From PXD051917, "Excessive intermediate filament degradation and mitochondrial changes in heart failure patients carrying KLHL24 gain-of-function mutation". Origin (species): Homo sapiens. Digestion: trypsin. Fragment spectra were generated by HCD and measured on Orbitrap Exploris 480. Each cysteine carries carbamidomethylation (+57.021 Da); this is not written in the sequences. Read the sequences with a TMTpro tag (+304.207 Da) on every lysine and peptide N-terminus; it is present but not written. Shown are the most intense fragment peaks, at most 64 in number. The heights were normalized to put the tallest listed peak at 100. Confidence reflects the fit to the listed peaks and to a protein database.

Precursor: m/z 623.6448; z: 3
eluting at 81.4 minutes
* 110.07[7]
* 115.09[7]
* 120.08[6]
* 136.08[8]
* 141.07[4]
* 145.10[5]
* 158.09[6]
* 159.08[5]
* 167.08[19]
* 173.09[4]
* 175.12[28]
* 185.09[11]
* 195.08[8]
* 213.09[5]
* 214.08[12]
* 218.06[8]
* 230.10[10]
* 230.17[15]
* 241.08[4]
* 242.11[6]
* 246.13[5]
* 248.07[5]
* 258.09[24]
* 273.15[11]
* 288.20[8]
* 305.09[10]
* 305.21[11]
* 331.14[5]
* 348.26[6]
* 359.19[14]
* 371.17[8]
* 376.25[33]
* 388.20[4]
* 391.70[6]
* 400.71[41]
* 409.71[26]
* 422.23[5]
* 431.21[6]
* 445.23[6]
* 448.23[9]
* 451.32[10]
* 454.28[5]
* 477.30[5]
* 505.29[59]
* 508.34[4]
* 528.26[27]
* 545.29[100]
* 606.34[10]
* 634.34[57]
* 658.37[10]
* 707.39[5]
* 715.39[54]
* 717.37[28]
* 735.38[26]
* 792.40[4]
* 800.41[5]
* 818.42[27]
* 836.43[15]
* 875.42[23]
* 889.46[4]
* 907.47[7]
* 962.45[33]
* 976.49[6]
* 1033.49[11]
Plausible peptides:
#1 AEETTASCGLPCLR - 99%
Modified residues: only the fixed ones
Molecular formula: C70[13C]7H130N20[15N]2O27S2
Calculated mass: 1867.9093 Da
Precursor mass error: +1.8 ppm
Backbone bonds with an ion: 13 of 13
Protein: Signal peptide, CUB and EGF-like domain-containing protein 3 (SCUBE3, Q8IX30)
Location: 560-573
Precursor neutral mass: 1867.913 Da
Peak labels: 175.12 = y1, 288.20 = y2, 448.23 = y3, 545.29 = y4, 273.15 = y4++, 658.37 = y5, 715.39 = y6, 875.42 = y7, 962.45 = y8, 1033.49 = y9, 376.25 = b1, 505.29 = b2, 634.34 = b3, 735.38 = b4, 836.43 = b5, 907.47 = b6, 158.09 = y1-NH3, 431.21 = y3-NH3, 528.26 = y4-NH3, 717.37 = b4-H2O, 818.42 = b5-H2O, 889.46 = b6-H2O, 976.49 = b7-H2O, 348.26 = a1, 477.30 = a2, 606.34 = a3, 707.39 = a4, 141.07 = internal AS-H2O, 145.10 = internal TA-CO, 159.08 = internal AS, 173.09 = internal TA, 218.06 = internal CG, 230.10 = internal PC-CO, 248.07 = internal SC, 258.09 = internal PC, 305.09 = internal SCG, 331.14 = internal CGL, 371.17 = internal LPC, 305.21 = intact tag